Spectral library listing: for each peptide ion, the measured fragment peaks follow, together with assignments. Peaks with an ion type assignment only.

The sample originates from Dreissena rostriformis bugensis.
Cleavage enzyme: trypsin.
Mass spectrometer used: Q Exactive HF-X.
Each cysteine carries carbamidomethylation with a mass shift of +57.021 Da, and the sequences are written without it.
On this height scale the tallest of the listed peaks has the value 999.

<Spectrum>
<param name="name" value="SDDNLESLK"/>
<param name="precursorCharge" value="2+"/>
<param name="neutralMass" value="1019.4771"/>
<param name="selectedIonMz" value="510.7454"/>
<peak_mz>129.102 147.113 203.066 818.425 175.072 347.229 476.272 130.086 589.357 703.403 458.259 260.197 933.454</peak_mz>
<intensity>999 956 930 929 791 763 655 510 508 438 326 293 269</intensity>
<ion>"y1-H2O" "y1" "b2" "y7" "a2" "y3" "y4" "y1-NH3" "y5" "y6" "y4-H2O" "y2" "y8"</ion>
</Spectrum>
Posterior probability: 0.99